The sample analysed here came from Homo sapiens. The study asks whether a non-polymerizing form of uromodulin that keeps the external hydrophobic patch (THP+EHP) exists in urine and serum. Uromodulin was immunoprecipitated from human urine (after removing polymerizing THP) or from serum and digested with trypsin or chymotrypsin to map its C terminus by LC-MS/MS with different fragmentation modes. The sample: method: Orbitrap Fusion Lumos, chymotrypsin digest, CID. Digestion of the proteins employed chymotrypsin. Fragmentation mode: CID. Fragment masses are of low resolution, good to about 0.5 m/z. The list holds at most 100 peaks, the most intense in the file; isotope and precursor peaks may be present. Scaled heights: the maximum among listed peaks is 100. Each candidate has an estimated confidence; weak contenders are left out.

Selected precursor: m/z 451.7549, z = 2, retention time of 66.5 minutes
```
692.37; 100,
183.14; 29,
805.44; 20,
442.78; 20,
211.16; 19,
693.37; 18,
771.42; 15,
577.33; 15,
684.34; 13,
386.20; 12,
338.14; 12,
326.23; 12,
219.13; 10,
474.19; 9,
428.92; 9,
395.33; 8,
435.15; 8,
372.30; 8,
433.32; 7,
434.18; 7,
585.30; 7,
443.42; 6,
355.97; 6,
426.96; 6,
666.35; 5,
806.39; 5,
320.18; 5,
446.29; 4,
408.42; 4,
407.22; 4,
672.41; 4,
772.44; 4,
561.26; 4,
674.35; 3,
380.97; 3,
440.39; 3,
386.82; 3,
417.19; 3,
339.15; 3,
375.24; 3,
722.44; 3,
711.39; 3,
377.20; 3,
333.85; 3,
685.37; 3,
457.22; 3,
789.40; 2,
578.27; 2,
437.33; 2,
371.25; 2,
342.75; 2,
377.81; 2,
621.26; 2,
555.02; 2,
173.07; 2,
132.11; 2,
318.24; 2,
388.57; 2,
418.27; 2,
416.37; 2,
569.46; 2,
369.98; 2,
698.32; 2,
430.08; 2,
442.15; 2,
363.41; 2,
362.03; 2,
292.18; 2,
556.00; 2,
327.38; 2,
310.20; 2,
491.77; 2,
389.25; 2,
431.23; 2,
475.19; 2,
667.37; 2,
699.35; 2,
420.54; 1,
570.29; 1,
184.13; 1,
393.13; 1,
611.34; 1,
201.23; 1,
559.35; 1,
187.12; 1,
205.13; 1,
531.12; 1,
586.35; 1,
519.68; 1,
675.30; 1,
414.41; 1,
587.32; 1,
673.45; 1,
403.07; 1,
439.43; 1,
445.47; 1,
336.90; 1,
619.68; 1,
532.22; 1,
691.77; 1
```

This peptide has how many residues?
8 residues long.

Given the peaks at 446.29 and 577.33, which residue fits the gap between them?
Observed 131.04, residue mass 131.04, matched to methionine (M).

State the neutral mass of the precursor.
Result 901.495 Da; calc: (m/z − 1.00728) × 2.

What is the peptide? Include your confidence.
PLDMKVSL, 0.99

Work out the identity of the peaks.
219.13 y2; 446.29 y4; 577.33 y5; 692.37 y6; 805.44 y7; 211.16 b2; 326.23 b3; 457.22 b4; 585.30 b5; 684.34 b6; 771.42 b7; 386.20 b7++; 674.35 y6-H2O; 666.35 b6-H2O; 183.14 a2; 442.78 prec-H2O++; 578.27 y5 13C; 586.35 b5 13C; 685.37 b6 13C; 693.37 y6 13C; 772.44 b7 13C; 806.39 y7 13C

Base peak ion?
m/z 692.37 = y6; the last 6 residues (DMKVSL), charge 1+.

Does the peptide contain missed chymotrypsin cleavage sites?
Missed cleavage count: 1; located after L2.

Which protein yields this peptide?
Pancreatic secretory granule membrane major glycoprotein GP2 (GP2, P55259), residues 323 to 330 (other genes whose proteins hold it: 1).

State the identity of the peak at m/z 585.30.
m/z 585.30, ion b5, the first 5 residues (PLDMK), charge 1+.